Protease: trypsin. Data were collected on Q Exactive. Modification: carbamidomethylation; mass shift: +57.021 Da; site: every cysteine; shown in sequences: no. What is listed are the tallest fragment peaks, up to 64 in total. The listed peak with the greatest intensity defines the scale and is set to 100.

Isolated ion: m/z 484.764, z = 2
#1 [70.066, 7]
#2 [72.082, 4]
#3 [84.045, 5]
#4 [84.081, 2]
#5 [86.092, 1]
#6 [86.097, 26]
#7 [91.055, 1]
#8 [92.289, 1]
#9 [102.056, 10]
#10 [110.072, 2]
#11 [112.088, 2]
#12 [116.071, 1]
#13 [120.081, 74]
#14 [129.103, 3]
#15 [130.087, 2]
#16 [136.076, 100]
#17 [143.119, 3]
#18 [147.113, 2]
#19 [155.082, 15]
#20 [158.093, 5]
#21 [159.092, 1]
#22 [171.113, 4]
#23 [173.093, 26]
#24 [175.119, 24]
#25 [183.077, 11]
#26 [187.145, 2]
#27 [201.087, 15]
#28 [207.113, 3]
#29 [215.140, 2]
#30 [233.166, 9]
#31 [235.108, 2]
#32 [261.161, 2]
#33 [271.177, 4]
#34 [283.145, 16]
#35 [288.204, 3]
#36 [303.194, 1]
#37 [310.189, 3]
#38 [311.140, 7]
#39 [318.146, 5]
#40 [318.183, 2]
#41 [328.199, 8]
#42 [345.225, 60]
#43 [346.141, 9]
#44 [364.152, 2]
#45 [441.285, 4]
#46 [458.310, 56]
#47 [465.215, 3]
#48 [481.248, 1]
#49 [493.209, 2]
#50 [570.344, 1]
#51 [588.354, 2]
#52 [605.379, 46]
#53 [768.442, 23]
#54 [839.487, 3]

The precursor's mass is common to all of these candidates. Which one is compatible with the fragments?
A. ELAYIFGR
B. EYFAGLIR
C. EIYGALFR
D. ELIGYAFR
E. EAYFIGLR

E, peptide EAYFIGLR. Match counts for b and y ions: 2 for A, 4 for B, 2 for C, 2 for D and 10 for E.

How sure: high
Fragment assignments: 175.119 is y1, 288.204 is y2, 345.225 is y3, 458.310 is y4, 605.379 is y5, 303.194 is y5²⁺, 768.442 is y6, 839.487 is y7, 201.087 is b2, 364.152 is b3, 158.093 is y1-NH3, 271.177 is y2-NH3, 328.199 is y3-NH3, 441.285 is y4-NH3, 588.354 is y5-NH3, 183.077 is b2-H2O, 346.141 is b3-H2O, 493.209 is b4-H2O, 102.056 is a1, 173.093 is a2, 143.119 is IG-CO internal, 171.113 is IG internal, 207.113 is AY-CO internal, 233.166 is FI-CO internal, 235.108 is AY internal, 261.161 is FI internal, 283.145 is YF-CO internal, 311.140 is YF internal, 318.183 is FIG internal, 481.248 is YFIG internal, 84.045 is immonium E-H2O, 86.097 is immonium L/I, 112.088 is immonium R-NH3, 120.081 is immonium F, 136.076 is immonium Y